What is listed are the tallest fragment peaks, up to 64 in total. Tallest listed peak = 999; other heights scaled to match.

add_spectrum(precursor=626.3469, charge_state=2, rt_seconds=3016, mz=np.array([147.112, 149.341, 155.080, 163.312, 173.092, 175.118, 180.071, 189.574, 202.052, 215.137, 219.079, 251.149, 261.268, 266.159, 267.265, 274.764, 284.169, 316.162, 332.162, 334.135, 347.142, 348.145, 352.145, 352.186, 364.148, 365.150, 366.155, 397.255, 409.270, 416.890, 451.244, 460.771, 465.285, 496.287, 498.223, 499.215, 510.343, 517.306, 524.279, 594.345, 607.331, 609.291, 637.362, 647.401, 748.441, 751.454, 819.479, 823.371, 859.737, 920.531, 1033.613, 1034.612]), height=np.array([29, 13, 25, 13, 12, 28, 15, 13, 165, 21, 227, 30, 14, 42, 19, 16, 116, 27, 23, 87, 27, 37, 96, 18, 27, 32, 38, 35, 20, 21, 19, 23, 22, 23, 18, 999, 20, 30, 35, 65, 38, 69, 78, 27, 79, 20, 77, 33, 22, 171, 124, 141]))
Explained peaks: y1 147.112, y2 284.169, y3 397.255, y4 510.343, y5 647.401, y6 748.441, y7 819.479, y8 920.531, y8^2 460.771, y9 1033.613, y9^2 517.306, b2 219.079, b3 332.162, y2-18 266.159, b2-64 155.080, precursor-64^2 594.345, y9 M+1 1034.612
Proposed peptide: AM[Oxidation]ITATHLLHK
Certainty: secure
PTMs: oxidation on M2
Formula: C55H94N16O15S
Share of listed intensity explained: 37%
Cleavages seen: 9 of 10

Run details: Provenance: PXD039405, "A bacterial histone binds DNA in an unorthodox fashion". Experimental condition: organism: Bdellovibrio bacteriovorus; material: cells; extract: whole cell extract; method: Q Exactive, HCD, 120 min gradient. Protease used: trypsin. Fragmentation used: HCD.